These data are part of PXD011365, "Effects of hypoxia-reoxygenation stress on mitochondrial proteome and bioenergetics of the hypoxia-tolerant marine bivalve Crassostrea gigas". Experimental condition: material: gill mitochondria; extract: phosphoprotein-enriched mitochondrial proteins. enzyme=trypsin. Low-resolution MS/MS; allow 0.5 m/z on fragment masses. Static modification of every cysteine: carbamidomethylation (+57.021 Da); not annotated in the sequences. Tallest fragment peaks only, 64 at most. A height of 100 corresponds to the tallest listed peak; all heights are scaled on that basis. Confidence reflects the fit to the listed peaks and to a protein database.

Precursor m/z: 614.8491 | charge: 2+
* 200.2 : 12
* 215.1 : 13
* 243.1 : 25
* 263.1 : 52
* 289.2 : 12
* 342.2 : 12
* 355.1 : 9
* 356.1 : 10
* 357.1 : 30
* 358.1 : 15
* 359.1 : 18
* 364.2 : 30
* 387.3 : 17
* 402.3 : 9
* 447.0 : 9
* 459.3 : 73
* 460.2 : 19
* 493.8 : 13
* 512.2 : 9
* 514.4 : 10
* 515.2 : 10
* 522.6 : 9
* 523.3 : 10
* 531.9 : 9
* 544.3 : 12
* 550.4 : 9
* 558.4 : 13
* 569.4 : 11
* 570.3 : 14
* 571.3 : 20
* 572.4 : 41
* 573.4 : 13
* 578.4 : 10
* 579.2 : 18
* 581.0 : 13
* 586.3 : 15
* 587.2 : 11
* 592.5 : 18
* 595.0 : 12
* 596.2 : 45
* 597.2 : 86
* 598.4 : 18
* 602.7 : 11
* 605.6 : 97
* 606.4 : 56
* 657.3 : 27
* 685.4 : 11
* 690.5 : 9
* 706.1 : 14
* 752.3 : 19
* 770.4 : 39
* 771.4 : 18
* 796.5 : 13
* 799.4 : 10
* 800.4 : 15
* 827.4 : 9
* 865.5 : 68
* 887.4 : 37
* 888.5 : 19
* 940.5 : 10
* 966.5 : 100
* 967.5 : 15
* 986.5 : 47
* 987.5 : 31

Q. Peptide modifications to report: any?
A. None to report.

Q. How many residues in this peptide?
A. 11 residues.

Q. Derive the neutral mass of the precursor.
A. 1227.684 Da, from (m/z − 1.00728) × 2.

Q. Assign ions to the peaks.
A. {"a2": 215.1, "b2": 243.1, "y2": 289.2, "b3": 342.2, "y3": 402.3, "y4": 459.3, "y4 iso1": 460.2, "y9++": 493.8, "b5": 544.3, "y10++": 558.4, "y5": 572.4, "y5 iso1": 573.4, "parent-H2O++": 605.6, "b6": 657.3, "y6": 685.4, "b7": 770.4, "b7 iso1": 771.4, "y7": 800.4, "b8": 827.4, "y8": 887.4, "y8 iso1": 888.5, "b9": 940.5, "y9": 986.5, "y9 iso1": 987.5}

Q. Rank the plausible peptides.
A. IEVSDLLGLNR
How sure: 99%

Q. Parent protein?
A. EGF-like domain-containing protein (A0A8W8IU15), residues 187 to 197; number of other genes with the same peptide: 2.

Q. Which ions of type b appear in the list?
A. b2, b3, b5, b6, b7, b8 and b9.

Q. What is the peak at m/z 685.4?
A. It is y6 at m/z 685.4: the last 6 residues (LLGLNR), charge 1+.

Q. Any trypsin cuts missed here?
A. None were missed.